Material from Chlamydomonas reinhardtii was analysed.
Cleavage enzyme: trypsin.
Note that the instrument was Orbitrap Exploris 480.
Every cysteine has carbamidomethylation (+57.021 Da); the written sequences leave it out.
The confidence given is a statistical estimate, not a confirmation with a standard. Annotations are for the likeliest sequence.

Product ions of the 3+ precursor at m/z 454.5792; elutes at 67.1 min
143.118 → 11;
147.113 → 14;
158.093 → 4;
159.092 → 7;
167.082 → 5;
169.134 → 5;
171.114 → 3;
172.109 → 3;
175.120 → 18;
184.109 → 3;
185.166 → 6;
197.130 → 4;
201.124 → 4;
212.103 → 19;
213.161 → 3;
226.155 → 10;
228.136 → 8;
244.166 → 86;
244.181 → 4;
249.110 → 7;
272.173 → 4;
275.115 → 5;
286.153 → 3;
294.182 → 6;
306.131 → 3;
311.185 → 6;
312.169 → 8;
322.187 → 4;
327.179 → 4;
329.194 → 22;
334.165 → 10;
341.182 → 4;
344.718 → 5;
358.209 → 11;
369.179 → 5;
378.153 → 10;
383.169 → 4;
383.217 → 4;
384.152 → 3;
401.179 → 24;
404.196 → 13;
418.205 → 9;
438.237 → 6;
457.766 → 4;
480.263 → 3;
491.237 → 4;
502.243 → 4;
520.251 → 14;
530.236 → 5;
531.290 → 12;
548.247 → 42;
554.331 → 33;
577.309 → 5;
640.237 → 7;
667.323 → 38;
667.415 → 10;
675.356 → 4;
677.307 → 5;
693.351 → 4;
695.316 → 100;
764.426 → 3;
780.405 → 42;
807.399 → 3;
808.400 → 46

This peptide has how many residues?
Number of residues: 11.

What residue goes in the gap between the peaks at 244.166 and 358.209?
A residue mass of 114.043, that of asparagine (N), matches the observed gap of 114.043.

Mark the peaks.
y1	147.113
y2	244.166
y3	358.209
y4^2+	228.136
y5	554.331
y6	667.415
b2	286.153
b3	401.179
b4	548.247
b5	695.316
b6	808.400
y2-18	226.155
y3-17	341.182
y4-17	438.237
b3-18	383.169
b3-17	384.152
b4-18	530.236
b5-18	677.307
a4	520.251
a5	667.323
a6	780.405
int. VP-28	169.134
int. PN-28	184.109
int. IV-28	185.166
int. VP	197.130
int. PN	212.103
int. IV	213.161

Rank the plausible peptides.
ERDFFIVPNPK, probability 0.99

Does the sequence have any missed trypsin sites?
After R2; 1 in total.

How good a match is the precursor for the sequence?
With a calculated m/z of 454.5786, the error comes to +1.3 ppm.